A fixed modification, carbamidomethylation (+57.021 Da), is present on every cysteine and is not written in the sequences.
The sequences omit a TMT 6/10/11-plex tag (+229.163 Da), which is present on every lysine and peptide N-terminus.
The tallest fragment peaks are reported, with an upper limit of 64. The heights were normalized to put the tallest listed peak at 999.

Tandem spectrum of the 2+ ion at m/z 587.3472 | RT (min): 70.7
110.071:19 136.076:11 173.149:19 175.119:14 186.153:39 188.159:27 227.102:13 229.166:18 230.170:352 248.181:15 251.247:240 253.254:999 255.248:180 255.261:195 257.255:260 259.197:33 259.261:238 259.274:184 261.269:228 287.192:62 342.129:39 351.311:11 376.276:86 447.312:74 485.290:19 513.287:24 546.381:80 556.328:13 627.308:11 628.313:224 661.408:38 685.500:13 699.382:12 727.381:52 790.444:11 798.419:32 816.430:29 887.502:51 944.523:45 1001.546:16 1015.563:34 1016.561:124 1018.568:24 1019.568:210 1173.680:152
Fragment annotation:
m/z 376.276: y1
m/z 447.312: y2
m/z 546.381: y3
m/z 661.408: y4
m/z 790.444: y5
m/z 887.502: y6
m/z 287.192: b1
m/z 513.287: b3
m/z 628.313: b4
m/z 727.381: b5
m/z 798.419: b6
m/z 259.197: a1
m/z 485.290: a3
m/z 699.382: a5
m/z 1173.680: precursor
m/z 230.170: intact tag
Match: GPEDVAK (99%)
Mass error: -0.7 ppm; Explained intensity: 29%; Bonds covered: 6 of 6; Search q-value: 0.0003; Taxon: Mytilus galloprovincialis

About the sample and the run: The sample under study is from Mytilus galloprovincialis. Sample conditions: material: oocytes; multiplexed conditions: seawater control, DMSO 1.5 M, ethylene glycol 1.5 M, each cryoprotectant with flash freezing or monitored slow freezing; fraction: 3. The sample was digested using trypsin. For these measurements the instrument was LTQ Orbitrap Elite.